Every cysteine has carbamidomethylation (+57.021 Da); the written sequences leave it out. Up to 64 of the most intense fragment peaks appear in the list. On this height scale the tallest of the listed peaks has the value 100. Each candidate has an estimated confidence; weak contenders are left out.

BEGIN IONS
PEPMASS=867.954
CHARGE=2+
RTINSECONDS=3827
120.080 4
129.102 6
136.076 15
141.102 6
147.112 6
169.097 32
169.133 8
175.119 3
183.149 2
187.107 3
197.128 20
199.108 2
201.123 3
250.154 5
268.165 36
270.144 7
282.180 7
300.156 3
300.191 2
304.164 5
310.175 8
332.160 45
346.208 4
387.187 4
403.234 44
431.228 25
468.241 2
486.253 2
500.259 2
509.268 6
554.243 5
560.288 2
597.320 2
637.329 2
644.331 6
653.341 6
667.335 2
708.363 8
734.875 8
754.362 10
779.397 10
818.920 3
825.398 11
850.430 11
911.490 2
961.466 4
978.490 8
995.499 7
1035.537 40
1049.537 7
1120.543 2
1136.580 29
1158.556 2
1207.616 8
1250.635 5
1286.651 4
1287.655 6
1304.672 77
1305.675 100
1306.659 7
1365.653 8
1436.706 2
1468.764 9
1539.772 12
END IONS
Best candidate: VPAYPATPIASLDEYK (99%)
PTMs: none
Theoretical neutral mass: 1733.8876 Da
Bond coverage: 12 of 15
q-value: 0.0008
Protein match: methionine--tRNA ligase (SMACR_05195, A0A8S8ZUZ7)
Residues: 450-465
Organism: Sordaria macrospora
Neutral mass: 1733.893 Da
Marked peaks: 1305.675 [y12+i], 1304.672 [y12], 332.160 [internal PAY], 403.234 [a4], 1035.537 [y9], 268.165 [b3], 169.097 [internal PA], 1136.580 [y10], 431.228 [b4], 197.128 [b2], 136.076 [imm(Y)], 825.398 [y7], 754.362 [y6], 169.133 [a2], 1207.616 [y11], 310.175 [y2], 282.180 [internal PIA], 270.144 [internal PAT], 147.112 [y1], 141.102 [internal PA-CO], 509.268 [y9-H2O²⁺], 644.331 [y12-NH3²⁺], 1287.655 [y12-NH3], 129.102 [y1-H2O], 554.243 [y4], 250.154 [b3-H2O], 1286.651 [y12-H2O], 387.187 [internal ASLD], 201.123 [internal SL], 199.108 [internal TP], 597.320 [internal PIASLD], 667.335 [y5]

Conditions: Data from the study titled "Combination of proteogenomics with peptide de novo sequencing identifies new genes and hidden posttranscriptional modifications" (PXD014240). This sample is of Sordaria macrospora origin. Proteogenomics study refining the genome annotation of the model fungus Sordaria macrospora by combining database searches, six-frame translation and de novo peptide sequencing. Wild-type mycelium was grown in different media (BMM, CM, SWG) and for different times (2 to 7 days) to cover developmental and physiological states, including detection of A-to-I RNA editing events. Digestion of the proteins employed trypsin.